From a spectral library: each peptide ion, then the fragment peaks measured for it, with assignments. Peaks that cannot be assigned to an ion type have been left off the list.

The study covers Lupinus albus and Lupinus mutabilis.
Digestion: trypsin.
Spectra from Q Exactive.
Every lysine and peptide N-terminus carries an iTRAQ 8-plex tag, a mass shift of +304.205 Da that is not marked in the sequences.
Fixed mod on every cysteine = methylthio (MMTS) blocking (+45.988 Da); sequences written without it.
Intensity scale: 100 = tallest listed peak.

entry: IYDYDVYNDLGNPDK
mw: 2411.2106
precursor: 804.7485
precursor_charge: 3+
mass_to_charge: [136.0783,305.2132,418.2951,451.3183,581.3688,696.3905,834.4654,974.4779,1073.5493,1236.6180,1465.6932]
RelativeIntensity: [84,44,40,100,10,25,23,70,59,12,11]
ann: ["imm. Y","tag ion","b1","y1","b2","b3","y5","b5","b6","b7","b9"]
P(correct): 99%

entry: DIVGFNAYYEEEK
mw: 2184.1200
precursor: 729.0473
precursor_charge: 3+
mass_to_charge: [136.0783,305.2123,420.2401,451.3174,533.3257,580.3596,632.3831,689.4150,709.4072,836.4766,838.4478,950.5294,1001.5078,1004.5283,1021.5594,1184.6276]
RelativeIntensity: [100,26,19,86,14,13,18,17,12,11,16,13,15,11,29,10]
ann: ["imm. Y","tag ion","b1","y1","b2","y2","b3","b4","y3","b5","y4","b6","y5","b7-NH3","b7","b8"]
P(correct): 99%

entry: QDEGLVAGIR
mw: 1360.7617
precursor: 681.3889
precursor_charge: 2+
mass_to_charge: [171.1147,175.1215,271.1783,305.2133,345.2250,399.2365,416.2639,433.2721,548.2997,672.8774,685.4339,814.4791,847.4443,929.5060,946.5161,1017.5530,1074.5751]
RelativeIntensity: [5,50,7,17,11,14,17,43,49,31,48,100,32,76,21,15,22]
ann: ["internal GL","y1","y2-NH3","tag ion","y3","y4-NH3","y4","b1","b2","precursor-NH3^2","y7","y8","b5","y9","b6","b7","b8"]
P(correct): 99%

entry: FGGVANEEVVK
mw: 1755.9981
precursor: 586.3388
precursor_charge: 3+
mass_to_charge: [305.2109,315.1311,451.3174,509.3048,550.3864,566.3246,637.3984,649.4545,665.3903,736.4279,778.4988,850.4705,979.5119,1080.5542,1091.5289,1108.5553]
RelativeIntensity: [19,4,100,5,55,24,9,16,33,25,7,19,14,4,6,21]
ann: ["tag ion","internal ANE","y1","b2","y2","b3","a4","y3","b4","b5","y4","b6","b7","a8","b8-NH3","b8"]
P(correct): 99%